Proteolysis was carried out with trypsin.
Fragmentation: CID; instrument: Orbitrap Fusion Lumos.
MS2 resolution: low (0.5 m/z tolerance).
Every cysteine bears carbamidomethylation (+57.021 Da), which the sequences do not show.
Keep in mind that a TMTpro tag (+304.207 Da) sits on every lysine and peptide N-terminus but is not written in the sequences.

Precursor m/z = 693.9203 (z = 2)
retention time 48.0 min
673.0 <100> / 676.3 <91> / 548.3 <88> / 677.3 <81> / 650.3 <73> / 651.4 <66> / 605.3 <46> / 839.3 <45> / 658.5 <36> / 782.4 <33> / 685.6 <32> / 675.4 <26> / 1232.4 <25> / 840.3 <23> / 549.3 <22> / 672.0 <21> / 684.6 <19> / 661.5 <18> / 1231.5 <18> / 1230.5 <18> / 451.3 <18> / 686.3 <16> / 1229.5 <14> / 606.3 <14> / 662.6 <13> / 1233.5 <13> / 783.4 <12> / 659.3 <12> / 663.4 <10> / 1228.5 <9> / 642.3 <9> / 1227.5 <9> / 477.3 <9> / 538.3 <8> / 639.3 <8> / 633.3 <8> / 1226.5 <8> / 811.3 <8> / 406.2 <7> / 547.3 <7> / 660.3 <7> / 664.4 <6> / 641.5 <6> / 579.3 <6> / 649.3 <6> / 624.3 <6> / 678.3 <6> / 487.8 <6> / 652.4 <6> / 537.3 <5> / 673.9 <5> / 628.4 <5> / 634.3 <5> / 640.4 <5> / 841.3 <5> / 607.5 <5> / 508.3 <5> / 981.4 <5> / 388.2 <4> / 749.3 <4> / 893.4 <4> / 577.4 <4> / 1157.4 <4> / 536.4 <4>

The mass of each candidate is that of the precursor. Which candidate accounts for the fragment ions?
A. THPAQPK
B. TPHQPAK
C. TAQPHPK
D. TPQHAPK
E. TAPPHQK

Which one? C, TAQPHPK. Series b and y, matched ions: 7 for A, 4 for B, 9 for C, 5 for D and 5 for E.

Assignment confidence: almost certain
Annotation:
b1	406.2
y1	451.3
b2	477.3
y2	548.3
y2 13C	549.3
a3	577.4
b3	605.3
b3 13C	606.3
y4	782.4
y4 13C	783.4
b5	839.3
b5 13C	840.3
y5-17	893.4
y6	981.4